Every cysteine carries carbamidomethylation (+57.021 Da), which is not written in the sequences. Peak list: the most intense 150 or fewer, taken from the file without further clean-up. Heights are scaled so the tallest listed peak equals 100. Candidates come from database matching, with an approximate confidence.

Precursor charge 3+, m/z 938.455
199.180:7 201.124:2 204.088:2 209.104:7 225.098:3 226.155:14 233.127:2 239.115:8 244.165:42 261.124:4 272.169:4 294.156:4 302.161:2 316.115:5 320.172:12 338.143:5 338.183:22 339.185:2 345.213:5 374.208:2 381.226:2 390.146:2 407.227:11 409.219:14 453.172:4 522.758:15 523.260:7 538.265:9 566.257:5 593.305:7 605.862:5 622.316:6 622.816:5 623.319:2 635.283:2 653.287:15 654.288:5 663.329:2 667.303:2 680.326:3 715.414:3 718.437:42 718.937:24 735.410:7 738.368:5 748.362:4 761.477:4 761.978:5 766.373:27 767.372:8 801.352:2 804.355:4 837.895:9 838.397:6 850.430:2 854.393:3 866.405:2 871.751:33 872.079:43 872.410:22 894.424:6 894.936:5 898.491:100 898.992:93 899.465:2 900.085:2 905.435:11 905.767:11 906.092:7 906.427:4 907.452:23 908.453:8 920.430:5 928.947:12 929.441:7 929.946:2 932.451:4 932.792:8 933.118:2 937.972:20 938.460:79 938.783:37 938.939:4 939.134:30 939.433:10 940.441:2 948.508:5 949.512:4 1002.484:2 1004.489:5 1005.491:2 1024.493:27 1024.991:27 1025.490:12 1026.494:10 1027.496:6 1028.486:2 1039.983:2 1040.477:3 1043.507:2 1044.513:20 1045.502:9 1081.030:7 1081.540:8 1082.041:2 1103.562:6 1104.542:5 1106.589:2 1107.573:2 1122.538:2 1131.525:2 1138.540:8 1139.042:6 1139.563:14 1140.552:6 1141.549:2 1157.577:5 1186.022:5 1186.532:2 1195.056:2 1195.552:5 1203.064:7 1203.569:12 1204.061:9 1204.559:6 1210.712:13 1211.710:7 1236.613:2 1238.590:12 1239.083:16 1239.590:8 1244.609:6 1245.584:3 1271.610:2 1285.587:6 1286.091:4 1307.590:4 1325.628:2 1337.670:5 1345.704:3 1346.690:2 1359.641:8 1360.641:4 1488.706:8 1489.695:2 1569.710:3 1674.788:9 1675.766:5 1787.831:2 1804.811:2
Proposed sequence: VTHAEDLPYLWEDSLHGDLSQYPK (secure)
Chemical formula: C128H185N31O41
Intensity explained: 43%
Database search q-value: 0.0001
Protein match: Carboxylic ester hydrolase (PSYICH_LOCUS13449, A0A9P0GKW7)
Species: Psylliodes chrysocephalus
Observed mass: 2812.343 Da
Residues the ladder does not order: V1-T2, P8-Y9, S20-Q21, P23-K24
Fragment matches: 201.12 = b2, 209.10 = int(HA), 226.16 = y2-H2O, 233.13 = int(PY-CO), 239.12 = int(TH), 244.17 = y2, 261.12 = int(PY), 316.12 = int(AED), 320.17 = b3-H2O, 338.14 = int(HAE), 338.18 = b3, 339.19 = b3+i, 374.21 = int(LPY), 381.23 = a4, 407.23 = y3, 409.22 = b4, 453.17 = int(HAED), 522.76 = y9^2, 523.26 = y9^2+i, 538.27 = b5, 622.32 = y5, 623.32 = y5+i, 635.28 = b6-H2O, 653.29 = b6, 654.29 = b6+i, 663.33 = b11^2, 680.33 = y12^2, 735.41 = y6, 748.36 = b7-H2O, 766.37 = b7, 767.37 = b7+i, 804.36 = int(PYLWED), 837.90 = y14^2, 838.40 = y14^2+i, 850.43 = y7, 894.42 = y15^2, 907.45 = y8, 908.45 = y8+i, 932.45 = precursor-H2O^3, 932.79 = precursor-NH3^3, 933.12 = precursor-NH3^3+i, 1024.49 = y17^2, 1024.99 = y17^2+i, 1025.49 = y17^2+2i, 1039.98 = b18^2, 1040.48 = b18^2+i, 1044.51 = y9, 1081.03 = y18^2, 1081.54 = y18^2+i, 1082.04 = y18^2+2i, 1138.54 = y19^2, 1139.04 = y19^2+i, 1139.56 = b10, 1140.55 = y10-NH3, 1141.55 = y10-NH3+i, 1157.58 = y10, 1195.55 = b21-NH3^2, 1203.06 = y20^2, 1203.57 = y20^2+i, 1204.06 = y20^2+2i, 1204.56 = y20^2+3i, 1238.59 = y21^2, 1239.08 = y21^2+i, 1239.59 = y21^2+2i, 1244.61 = y11, 1285.59 = b22^2, 1286.09 = b22^2+i, 1325.63 = b11, 1359.64 = y12, 1360.64 = y12+i, 1488.71 = y13, 1569.71 = b13, 1674.79 = y14, 1787.83 = y15

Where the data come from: Source species: Psylliodes chrysocephalus. Conditions of this sample: material: whole body, adult females (pool of 4). The proteins had been digested by trypsin. Tandem mass spectra were obtained on Q Exactive by means of HCD fragmentation.